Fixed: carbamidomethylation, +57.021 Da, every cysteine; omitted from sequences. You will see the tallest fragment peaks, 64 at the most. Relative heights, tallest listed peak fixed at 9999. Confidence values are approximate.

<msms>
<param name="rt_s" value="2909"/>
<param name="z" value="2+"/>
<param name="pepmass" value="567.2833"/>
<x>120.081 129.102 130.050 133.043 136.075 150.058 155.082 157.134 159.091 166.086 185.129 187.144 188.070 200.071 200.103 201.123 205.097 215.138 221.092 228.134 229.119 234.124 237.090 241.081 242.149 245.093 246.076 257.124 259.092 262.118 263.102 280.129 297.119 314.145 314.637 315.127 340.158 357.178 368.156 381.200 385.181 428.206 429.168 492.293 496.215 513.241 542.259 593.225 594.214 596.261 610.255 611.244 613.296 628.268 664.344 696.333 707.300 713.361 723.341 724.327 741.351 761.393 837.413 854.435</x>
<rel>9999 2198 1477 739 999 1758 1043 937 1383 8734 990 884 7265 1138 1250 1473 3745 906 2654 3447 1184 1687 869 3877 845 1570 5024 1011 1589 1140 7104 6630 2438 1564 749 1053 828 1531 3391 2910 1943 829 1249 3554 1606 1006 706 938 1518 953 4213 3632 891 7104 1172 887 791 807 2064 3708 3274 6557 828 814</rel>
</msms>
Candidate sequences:
- QANAQDIINF: 99%
PTMs: none; Chemical formula: C49H76N14O17; Theoretical neutral mass: 1132.5513 Da; Backbone bonds with an ion: 8 of 9; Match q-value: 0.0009; From protein: G-rich sequence factor 1 (GRSF1, Q12849); Residues the ladder does not order: Q1-A2
Labelled peaks:
* 120.08 = immonium F
* 166.09 = y1
* 200.10 = b2
* 201.12 = internal DI-CO
* 228.13 = internal IN
* 229.12 = internal DI
* 257.12 = internal ANA
* 262.12 = y2-H2O
* 263.10 = y2-NH3
* 280.13 = y2
* 297.12 = b3-NH3
* 314.15 = b3
* 315.13 = internal AQD
* 357.18 = internal QDI
* 368.16 = b4-NH3
* 385.18 = b4
* 496.22 = b5-NH3
* 513.24 = b5
* 610.26 = b6-H2O
* 611.24 = b6-NH3
* 628.27 = b6
* 713.36 = a7
* 723.34 = b7-H2O
* 724.33 = b7-NH3
* 741.35 = b7
* 837.41 = b8-NH3
* 854.44 = b8

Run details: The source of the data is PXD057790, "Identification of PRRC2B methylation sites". The sample originates from Homo sapiens. Sample conditions: strain: HEK 293T; extract: chymotrypsin digest. Cleavage enzyme: chymotrypsin. Fragmentation by HCD; spectra measured on Q Exactive.